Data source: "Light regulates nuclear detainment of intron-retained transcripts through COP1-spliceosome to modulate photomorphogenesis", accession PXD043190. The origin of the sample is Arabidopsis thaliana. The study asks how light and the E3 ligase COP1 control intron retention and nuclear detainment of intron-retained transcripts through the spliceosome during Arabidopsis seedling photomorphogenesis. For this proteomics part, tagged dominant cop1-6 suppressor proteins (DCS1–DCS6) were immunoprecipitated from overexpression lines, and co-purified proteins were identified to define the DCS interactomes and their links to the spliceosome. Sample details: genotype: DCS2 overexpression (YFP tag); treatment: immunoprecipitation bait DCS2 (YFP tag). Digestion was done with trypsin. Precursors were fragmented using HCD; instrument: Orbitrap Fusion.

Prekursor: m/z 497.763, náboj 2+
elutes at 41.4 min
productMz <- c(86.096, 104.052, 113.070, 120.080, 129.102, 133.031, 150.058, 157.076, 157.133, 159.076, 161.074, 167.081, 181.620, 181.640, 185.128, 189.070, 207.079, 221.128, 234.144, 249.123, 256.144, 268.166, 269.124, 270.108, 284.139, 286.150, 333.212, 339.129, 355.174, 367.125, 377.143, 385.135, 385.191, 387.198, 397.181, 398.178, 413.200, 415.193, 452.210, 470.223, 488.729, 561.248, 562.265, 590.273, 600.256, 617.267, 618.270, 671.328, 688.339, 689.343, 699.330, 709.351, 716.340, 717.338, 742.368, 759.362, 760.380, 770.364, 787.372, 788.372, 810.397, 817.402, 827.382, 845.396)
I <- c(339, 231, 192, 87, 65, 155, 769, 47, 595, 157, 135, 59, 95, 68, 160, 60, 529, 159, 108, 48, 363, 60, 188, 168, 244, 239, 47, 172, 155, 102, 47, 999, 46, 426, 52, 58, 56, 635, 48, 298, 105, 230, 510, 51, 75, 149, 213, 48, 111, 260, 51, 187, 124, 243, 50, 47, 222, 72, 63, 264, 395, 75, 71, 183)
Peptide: AITFGGDVSK [possible, 50%]
Measured neutral mass: 993.511 Da
Assigned peaks:
Imm-L/I 86.096
Imm-F 120.080
y1-H2O+ 129.102
a2+ 157.133
b2+ 185.128
y2+ 234.144
b3-H2O+ 268.166
y3+ 333.212
y7++ 355.174
y7+ 709.351
y8+ 810.397